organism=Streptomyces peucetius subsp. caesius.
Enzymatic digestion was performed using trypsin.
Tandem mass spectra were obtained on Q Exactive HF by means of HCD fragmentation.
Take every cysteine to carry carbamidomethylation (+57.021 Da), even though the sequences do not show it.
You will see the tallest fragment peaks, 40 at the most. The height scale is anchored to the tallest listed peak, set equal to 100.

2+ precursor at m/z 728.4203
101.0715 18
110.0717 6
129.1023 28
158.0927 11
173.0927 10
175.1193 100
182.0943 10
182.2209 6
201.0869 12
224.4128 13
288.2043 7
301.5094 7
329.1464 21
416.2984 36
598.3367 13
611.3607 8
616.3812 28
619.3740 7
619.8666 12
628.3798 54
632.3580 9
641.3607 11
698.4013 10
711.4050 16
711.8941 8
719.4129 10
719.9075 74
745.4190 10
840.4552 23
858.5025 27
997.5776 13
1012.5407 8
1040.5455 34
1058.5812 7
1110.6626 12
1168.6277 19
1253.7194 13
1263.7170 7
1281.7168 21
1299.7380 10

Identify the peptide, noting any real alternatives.
AEQLRLEAEKLR (prob. 99%)

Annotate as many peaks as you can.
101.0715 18 Imm-Q
110.0717 6 ?
129.1023 28 ?
158.0927 11 y1-17
173.0927 10 a2
175.1193 100 y1
182.0943 10 ?
182.2209 6 ?
201.0869 12 b2
224.4128 13 ?
288.2043 7 y2
301.5094 7 ?
329.1464 21 b3
416.2984 36 y3
598.3367 13 b5
611.3607 8 ?
616.3812 28 y5
619.3740 7 y10-18^2
619.8666 12 y10-17^2
628.3798 54 y10^2
632.3580 9 b11-18^2
641.3607 11 b11^2
698.4013 10 ?
711.4050 16 b6
711.8941 8 ?
719.4129 10 parent-18^2
719.9075 74 parent-17^2
745.4190 10 y6
840.4552 23 b7
858.5025 27 y7
997.5776 13 y8-17
1012.5407 8 a9
1040.5455 34 b9
1058.5812 7 ?
1110.6626 12 y9-17
1168.6277 19 b10
1253.7194 13 a11
1263.7170 7 b11-18
1281.7168 21 b11
1299.7380 10 ?

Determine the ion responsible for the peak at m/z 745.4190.
Identity of m/z 745.4190: y6 - the last 6 residues (EAEKLR), charge 1+.

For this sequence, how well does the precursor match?
By calculation the m/z is 728.4175, which means an error of +3.8 ppm.

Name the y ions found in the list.
y1, y2, y3, y5, y6, y7 and y10.

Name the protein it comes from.
Cellulose-binding protein (OGH68_25175, A0ABY6IFF8), residues 210 to 221.